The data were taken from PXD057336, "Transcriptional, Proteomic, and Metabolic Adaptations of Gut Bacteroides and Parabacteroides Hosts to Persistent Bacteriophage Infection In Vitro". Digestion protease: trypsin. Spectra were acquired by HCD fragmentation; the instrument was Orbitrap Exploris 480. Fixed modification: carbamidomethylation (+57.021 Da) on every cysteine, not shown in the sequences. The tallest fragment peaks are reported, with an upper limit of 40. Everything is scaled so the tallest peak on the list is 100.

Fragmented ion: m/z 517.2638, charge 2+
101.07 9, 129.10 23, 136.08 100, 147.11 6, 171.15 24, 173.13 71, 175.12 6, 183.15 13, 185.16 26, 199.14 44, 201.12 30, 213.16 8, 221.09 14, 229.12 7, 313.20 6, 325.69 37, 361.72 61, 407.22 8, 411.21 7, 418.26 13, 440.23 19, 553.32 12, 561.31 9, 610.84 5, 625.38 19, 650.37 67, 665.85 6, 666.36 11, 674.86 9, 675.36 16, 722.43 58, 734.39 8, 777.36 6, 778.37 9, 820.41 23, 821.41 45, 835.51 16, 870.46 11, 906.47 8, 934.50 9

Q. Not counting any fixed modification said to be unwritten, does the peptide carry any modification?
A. No modification to report.

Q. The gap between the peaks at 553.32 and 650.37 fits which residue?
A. It works out to 97.05, which fits proline (P) (residue mass 97.05).

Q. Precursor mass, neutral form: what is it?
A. It is 1032.513 Da, since (m/z − 1.00728) × 2 gives that value.

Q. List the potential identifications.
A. YGYPIGHAR (high)

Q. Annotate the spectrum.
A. imm(Y) at 136.08, y1 at 175.12, b2 at 221.09, y6²⁺ at 325.69, y7²⁺ at 407.22, y4 at 440.23, y5 at 553.32, y6 at 650.37, y8 at 870.46

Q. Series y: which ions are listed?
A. y1, y4, y5, y6, y7 and y8.

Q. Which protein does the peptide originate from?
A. Altronate hydrolase (BT_0486, Q8AAH9, Bacteroides thetaiotaomicron), residues 60 to 68; it is shared, with other genes numbering 13.